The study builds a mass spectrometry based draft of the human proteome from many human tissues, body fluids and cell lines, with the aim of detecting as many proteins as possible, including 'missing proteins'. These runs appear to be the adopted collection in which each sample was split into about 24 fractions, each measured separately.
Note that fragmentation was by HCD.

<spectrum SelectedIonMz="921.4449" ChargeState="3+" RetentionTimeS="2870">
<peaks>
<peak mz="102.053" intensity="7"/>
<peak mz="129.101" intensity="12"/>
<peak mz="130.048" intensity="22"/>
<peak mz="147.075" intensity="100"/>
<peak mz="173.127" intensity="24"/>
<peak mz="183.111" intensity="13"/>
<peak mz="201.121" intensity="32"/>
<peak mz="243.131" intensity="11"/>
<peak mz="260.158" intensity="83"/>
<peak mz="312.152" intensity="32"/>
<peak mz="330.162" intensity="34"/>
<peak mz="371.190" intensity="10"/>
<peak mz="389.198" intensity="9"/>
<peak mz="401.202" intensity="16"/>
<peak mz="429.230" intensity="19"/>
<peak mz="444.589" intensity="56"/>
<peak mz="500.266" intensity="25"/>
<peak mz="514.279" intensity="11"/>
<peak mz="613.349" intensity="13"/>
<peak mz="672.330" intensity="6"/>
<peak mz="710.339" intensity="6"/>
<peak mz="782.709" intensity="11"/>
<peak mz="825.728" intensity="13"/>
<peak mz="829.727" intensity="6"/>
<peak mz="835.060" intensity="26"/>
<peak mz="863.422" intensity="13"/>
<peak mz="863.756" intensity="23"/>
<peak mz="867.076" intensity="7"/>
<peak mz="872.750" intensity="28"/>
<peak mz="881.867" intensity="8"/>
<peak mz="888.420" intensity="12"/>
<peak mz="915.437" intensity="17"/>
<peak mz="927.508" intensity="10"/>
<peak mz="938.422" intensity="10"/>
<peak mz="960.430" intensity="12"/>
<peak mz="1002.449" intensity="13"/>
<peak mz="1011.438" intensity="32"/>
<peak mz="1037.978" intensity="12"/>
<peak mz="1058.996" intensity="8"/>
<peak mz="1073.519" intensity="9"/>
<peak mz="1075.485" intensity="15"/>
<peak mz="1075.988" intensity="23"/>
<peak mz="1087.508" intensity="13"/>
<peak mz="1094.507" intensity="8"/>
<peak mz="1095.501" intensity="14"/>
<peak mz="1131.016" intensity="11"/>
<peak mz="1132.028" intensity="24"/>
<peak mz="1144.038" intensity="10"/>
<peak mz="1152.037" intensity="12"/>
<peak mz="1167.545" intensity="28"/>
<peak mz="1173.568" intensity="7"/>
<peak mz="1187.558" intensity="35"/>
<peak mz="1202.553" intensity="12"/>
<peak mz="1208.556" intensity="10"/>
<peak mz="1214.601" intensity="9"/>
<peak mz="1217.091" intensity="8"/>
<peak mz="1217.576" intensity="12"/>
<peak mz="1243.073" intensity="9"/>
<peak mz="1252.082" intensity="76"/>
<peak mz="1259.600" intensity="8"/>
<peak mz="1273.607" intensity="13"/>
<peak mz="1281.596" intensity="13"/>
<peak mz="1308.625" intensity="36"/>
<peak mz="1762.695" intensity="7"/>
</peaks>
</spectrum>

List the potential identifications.
VTEVALKGEGTEEAEC[Carbamidomethyl]KKDDALELQ, firm, 99%

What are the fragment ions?
102.053 is immonium E, 130.048 is y1-17, 147.075 is y1, 173.127 is a2, 183.111 is b2-18, 201.121 is b2, 243.131 is y2-17, 260.158 is y2, 312.152 is b3-18, 330.162 is b3, 371.190 is y3-18, 389.198 is y3, 429.230 is b4, 500.266 is b5, 613.349 is b6, 672.330 is b13^2, 710.339 is y12^2, 888.420 is y24^3, 915.437 is parent-18^3, 927.508 is b9, 1011.438 is y18^2, 1075.485 is y19^2, 1075.988 is y19^2 iso1, 1095.501 is b20^2, 1131.016 is b21^2, 1132.028 is y20^2, 1167.545 is y21^2, 1187.558 is b22^2, 1202.553 is y10-17, 1208.556 is y22-17^2, 1214.601 is b12, 1217.091 is y22^2, 1243.073 is b23-18^2, 1252.082 is b23^2, 1281.596 is y23^2, 1308.625 is b24^2